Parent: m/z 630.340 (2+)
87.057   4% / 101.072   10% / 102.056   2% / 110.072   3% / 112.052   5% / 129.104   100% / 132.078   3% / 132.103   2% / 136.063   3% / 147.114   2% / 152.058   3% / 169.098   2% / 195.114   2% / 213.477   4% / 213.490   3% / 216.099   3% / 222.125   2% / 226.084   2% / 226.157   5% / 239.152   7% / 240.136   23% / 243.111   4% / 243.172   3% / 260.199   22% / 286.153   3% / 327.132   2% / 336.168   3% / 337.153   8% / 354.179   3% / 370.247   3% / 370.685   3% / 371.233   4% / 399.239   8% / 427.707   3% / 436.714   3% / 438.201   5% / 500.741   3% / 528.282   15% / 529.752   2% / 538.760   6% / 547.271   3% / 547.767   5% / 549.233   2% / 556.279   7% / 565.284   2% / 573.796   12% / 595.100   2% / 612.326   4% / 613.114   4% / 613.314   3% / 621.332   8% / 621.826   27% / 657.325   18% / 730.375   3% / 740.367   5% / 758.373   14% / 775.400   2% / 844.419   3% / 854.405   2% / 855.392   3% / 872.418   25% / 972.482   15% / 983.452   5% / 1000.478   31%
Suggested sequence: RELEETNQKL, confident
Mods: none
Elemental formula: C52H90N16O20
Calculated mass: 1258.6517 Da
Share of listed intensity explained: 52%
Bonds covered: 8 of 9
Protein match: Cerebellar degeneration-related protein 2 (CDR2, Q01850)
Residues: 92-101
Organism: Homo sapiens
Observed mass: 1258.665 Da
Fragment annotation: y1 at 132.10, y2 at 260.20, b2 at 286.15, b3 at 399.24, b4 at 528.28, b5 at 657.33, b6 at 758.37, b7 at 872.42, b7++ at 436.71, b8 at 1000.48, b8++ at 500.74, y2-NH3 at 243.17, y3-H2O at 370.25, y7-NH3 at 844.42, b6-H2O at 740.37, b6-H2O++ at 370.69, b7-H2O at 854.41, b7-NH3 at 855.39, b7-H2O++ at 427.71, b8-NH3 at 983.45, b9-NH3++ at 556.28, a6 at 730.38, a8 at 972.48, p-H2O++ at 621.33, p-NH3++ at 621.83, int TN at 216.10, int NQ at 243.11, immonium N at 87.06, immonium Q at 101.07, immonium E at 102.06

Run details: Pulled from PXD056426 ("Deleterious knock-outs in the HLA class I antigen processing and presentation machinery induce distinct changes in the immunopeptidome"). Sample species: Homo sapiens. Sample details: strain: HAP1; material: cultured cells; extract: HLA class I immunopeptides (W6/32 immunoprecipitation). There was no protease digestion in this experiment. Data were collected with HCD fragmentation on Q Exactive HF.